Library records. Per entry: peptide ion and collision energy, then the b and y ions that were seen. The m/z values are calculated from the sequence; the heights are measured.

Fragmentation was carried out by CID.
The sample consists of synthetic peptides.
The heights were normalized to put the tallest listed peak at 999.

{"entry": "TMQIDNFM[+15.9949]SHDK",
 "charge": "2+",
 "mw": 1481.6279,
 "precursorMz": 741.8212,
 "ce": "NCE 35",
 "ions": [[233.10,81,"b2+"],[262.14,81,"y2+"],[361.15,243,"b3+"],[390.67,54,"y6++"],[399.20,81,"y3+"],[447.69,27,"y7++"],[474.24,108,"b4+"],[486.23,189,"y4+"],[589.27,135,"b5+"],[611.26,27,"b10++"],[625.78,729,"y10++"],[633.27,135,"y5+"],[668.77,54,"b11++"],[691.30,216,"y11++"],[703.31,54,"b6+"],[780.33,189,"y6+"],[850.38,54,"b7+"],[894.38,540,"y7+"],[997.41,54,"b8+"],[1009.40,999,"y8+"],[1122.49,621,"y9+"],[1221.50,108,"b10+"],[1250.55,135,"y10+"],[1336.53,135,"b11+"]]}

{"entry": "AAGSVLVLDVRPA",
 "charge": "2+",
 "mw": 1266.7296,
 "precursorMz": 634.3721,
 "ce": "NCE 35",
 "ions": [[187.11,130,"y2+"],[287.14,20,"b4+"],[343.21,180,"y3+"],[386.20,70,"b5+"],[441.77,10,"y8++"],[442.28,160,"y4+"],[491.31,30,"y9++"],[499.29,120,"b6+"],[534.82,30,"y10++"],[541.32,999,"b11++"],[557.30,360,"y5+"],[563.33,60,"y11++"],[589.85,60,"b12++"],[598.36,260,"b7+"],[598.85,90,"y12++"],[670.39,390,"y6+"],[711.44,200,"b8+"],[769.46,310,"y7+"],[826.47,130,"b9+"],[882.54,270,"y8+"],[925.54,350,"b10+"],[981.61,40,"y9+"],[1081.64,949,"b11+"]]}

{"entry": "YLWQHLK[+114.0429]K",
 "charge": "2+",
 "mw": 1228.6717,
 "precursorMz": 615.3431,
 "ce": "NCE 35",
 "ions": [[277.15,120,"b2+"],[320.20,30,"y4++"],[384.23,20,"y5++"],[389.25,240,"y2+"],[463.23,90,"b3+"],[477.27,999,"y6++"],[502.33,250,"y3+"],[533.81,230,"y7++"],[542.29,70,"b7++"],[591.29,70,"b4+"],[639.39,519,"y4+"],[728.35,140,"b5+"],[767.45,240,"y5+"],[841.44,150,"b6+"],[953.53,430,"y6+"],[1066.62,30,"y7+"],[1083.57,290,"b7+"]]}

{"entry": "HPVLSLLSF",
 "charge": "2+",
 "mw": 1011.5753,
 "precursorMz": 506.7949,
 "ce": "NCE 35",
 "ions": [[166.09,300,"y1+"],[235.12,40,"b2+"],[253.12,639,"y2+"],[334.19,10,"b3+"],[366.20,80,"y3+"],[380.74,130,"b7++"],[424.26,619,"b8++"],[447.27,40,"b4+"],[479.29,50,"y4+"],[534.30,30,"b5+"],[566.32,30,"y5+"],[647.39,130,"b6+"],[679.40,10,"y6+"],[760.47,999,"b7+"],[847.50,649,"b8+"]]}

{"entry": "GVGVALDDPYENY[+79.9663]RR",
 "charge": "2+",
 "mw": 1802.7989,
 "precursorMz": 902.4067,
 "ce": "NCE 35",
 "ions": [[313.19,10,"b4+"],[384.22,20,"b5+"],[497.31,40,"b6+"],[539.23,220,"y7++"],[574.25,20,"y3+"],[596.74,120,"y8++"],[612.34,60,"b7+"],[654.26,20,"y9++"],[688.29,60,"y4+"],[710.80,70,"y10++"],[727.36,190,"b8+"],[746.32,80,"y11++"],[795.85,50,"y12++"],[815.35,20,"b14++"],[817.34,30,"y5+"],[824.41,140,"b9+"],[873.90,50,"y14++"],[980.40,50,"y6+"],[1077.45,999,"y7+"],[1116.52,10,"b11+"],[1192.48,180,"y8+"],[1307.51,20,"y9+"],[1629.69,20,"b14+"]]}

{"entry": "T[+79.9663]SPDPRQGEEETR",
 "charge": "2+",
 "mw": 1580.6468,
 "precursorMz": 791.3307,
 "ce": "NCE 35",
 "ions": [[551.27,999,"y9++"],[657.31,30,"y11++"],[700.82,70,"y12++"],[720.32,20,"y6+"],[734.29,10,"b6+"]]}